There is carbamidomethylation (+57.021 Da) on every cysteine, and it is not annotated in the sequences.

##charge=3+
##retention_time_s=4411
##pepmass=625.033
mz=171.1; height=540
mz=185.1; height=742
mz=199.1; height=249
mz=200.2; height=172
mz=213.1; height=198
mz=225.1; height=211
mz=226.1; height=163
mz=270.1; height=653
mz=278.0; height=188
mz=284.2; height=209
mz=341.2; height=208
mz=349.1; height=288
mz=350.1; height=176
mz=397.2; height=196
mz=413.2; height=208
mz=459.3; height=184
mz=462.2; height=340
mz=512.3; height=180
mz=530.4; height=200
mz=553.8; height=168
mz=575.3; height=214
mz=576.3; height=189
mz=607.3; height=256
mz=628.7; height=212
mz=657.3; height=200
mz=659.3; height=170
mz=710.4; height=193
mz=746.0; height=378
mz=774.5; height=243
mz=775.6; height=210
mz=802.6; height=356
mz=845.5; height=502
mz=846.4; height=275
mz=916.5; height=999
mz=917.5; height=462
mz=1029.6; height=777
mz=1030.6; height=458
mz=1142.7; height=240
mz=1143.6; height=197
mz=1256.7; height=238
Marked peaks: 659.3 (y6) | 774.5 (y7 +D) | 845.5 (y8 +A) | 916.5 (y9 +A) | 1029.6 (y10 +L) | 1142.7 (y11 +L) | 1256.7 (y12 +N) | 628.7 (y12²⁺) | 710.4 (y13²⁺ +Y) | 746.0 (y14²⁺ +A) | 802.6 (y15²⁺ +I) | 171.1 (b2 +GL) | 270.1 (b3 +V) | 846.4 (y8 iso1) | 917.5 (y9 iso1) | 1030.6 (y10 iso1) | 1143.6 (y11 iso1)
Peptide call: GLVIAYNLLAADAELAKK (confidence 99%)
Elemental formula: C86H145N21O25
Matched intensity: 56%
Backbone bonds with an ion: 11 of 17
Measured neutral mass: 1872.077 Da
Residues whose order the peaks leave open: G1-L2, A13-K18

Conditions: Organism(s): Homo sapiens. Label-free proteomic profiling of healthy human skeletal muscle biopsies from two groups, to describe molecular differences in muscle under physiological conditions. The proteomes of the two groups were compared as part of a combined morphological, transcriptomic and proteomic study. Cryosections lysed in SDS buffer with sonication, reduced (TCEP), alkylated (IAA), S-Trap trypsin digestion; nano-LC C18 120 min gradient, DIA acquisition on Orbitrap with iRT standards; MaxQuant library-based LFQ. Recorded for this sample: material: skeletal muscle biopsy; clinical group: healthy (no neuromuscular disorder); extract: whole tissue protein lysate, tryptic digest. enzyme=trypsin. Mass spectrometer: Orbitrap Fusion Lumos. Fragmentation method: HCD. Expect fragment mass errors of up to 0.5 m/z.